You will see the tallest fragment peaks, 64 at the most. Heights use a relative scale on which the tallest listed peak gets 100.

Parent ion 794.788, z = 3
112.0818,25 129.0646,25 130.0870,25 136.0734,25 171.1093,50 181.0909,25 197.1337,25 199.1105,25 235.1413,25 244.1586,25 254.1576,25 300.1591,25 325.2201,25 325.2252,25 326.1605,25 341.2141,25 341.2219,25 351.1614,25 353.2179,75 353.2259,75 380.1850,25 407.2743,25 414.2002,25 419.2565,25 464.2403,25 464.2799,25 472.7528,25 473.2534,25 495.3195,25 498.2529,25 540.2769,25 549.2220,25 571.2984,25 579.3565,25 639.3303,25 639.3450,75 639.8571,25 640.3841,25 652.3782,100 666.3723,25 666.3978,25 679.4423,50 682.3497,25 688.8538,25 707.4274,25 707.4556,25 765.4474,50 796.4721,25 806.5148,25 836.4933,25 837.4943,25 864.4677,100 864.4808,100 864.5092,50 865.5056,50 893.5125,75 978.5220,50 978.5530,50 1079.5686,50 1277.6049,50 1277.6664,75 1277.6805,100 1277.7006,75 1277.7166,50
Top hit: VAEPVGVIAGIVPTTNPTSTAIFK (90%)
PTMs: none
Calculated mass: 2381.3206 Da
Bond coverage: 11 of 23
Order not fixed by the main ion series: V1-E3, P4-V7, I11-V12, P13-T14, P17-T18, T20-K24
Annotated peaks: 652.3782 is b7, 864.4808 is y8, 1277.6805 is y12, 353.2179 is internal PVGV, 639.3450 is y12 2+, 893.5125 is b10, 765.4474 is b8, 978.5220 is y9, 1079.5686 is y10, 130.0870 is y1-NH3, 300.1591 is b3, 341.2219 is internal GVIA, 414.2002 is internal PTTN, 579.3565 is y5, 666.3723 is y6, 836.4933 is b9, 837.4943 is b9 isotope

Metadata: Sample species: Chlamydomonas reinhardtii. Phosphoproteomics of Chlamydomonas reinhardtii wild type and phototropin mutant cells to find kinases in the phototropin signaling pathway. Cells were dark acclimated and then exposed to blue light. The peptides come from proteins digested with trypsin. Source instrument: TripleTOF 5600.